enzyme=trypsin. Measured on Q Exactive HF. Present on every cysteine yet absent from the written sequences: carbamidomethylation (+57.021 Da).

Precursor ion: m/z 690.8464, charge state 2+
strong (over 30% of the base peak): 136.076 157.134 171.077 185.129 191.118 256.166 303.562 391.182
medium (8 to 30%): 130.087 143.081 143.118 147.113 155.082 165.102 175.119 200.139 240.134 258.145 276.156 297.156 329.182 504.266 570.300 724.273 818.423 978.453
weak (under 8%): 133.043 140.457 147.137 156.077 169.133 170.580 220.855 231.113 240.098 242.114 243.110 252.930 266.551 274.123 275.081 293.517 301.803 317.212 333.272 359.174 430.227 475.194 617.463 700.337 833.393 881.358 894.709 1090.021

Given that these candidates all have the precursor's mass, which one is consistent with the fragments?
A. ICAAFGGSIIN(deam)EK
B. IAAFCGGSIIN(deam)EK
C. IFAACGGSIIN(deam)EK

(B)
Matched b and y ions: 6 for A, 8 for B and 6 for C.

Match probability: 99%
Labelled peaks:
- 130.087: y1-NH3
- 133.043: imm(C(cam))
- 143.081: int AA
- 147.113: y1
- 157.134: a2
- 185.129: b2
- 256.166: b3
- 258.145: y2-H2O
- 275.081: int CGG
- 276.156: y2
- 391.182: y3
- 504.266: y4
- 818.423: y8
- 978.453: y9